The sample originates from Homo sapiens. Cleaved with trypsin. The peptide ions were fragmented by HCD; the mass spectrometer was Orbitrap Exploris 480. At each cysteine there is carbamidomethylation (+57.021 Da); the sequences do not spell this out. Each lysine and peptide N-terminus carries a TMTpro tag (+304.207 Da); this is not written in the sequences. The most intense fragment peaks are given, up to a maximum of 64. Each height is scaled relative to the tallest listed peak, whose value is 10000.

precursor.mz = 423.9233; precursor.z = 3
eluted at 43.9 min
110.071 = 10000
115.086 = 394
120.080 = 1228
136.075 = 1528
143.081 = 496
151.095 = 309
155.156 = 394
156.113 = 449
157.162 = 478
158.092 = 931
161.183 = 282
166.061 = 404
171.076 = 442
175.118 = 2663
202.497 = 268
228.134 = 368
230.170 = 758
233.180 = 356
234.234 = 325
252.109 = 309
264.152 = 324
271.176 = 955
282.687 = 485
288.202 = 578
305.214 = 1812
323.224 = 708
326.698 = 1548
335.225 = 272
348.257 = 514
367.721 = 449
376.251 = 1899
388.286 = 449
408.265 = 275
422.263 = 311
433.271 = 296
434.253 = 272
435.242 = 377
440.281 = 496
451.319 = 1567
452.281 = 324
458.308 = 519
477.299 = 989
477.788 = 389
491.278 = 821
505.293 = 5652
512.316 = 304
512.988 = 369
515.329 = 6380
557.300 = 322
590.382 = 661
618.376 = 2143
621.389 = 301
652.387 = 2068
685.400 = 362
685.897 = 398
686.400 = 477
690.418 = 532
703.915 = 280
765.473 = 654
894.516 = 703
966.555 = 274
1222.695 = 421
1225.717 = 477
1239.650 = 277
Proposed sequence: AQ[+0.9840]IHGGILR [99%]
Modifications: deamidation on Q2
Elemental formula: C50[13C]7H97N15[15N]2O15
Calculated mass: 1268.7526 Da
Intensity explained: 67%
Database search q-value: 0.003
Source protein: Basement membrane-specific heparan sulfate proteoglycan core protein (HSPG2, P98160)
Residues: 1911-1919
Organism: Homo sapiens
Precursor neutral mass: 1268.748 Da
Order taken from the database: none
Matched peaks:
m/z 175.118: y1
m/z 288.202: y2
m/z 458.308: y4
m/z 515.329: y5
m/z 652.387: y6
m/z 326.698: y6 2+
m/z 765.473: y7
m/z 894.516: y8
m/z 376.251: b1
m/z 505.293: b2
m/z 618.376: b3
m/z 435.242: b6 2+
m/z 158.092: y1-NH3
m/z 271.176: y2-NH3
m/z 348.257: a1
m/z 477.299: a2
m/z 590.382: a3
m/z 228.134: GGI internal
m/z 252.109: HGG internal
m/z 110.071: H immonium
m/z 305.214: intact tag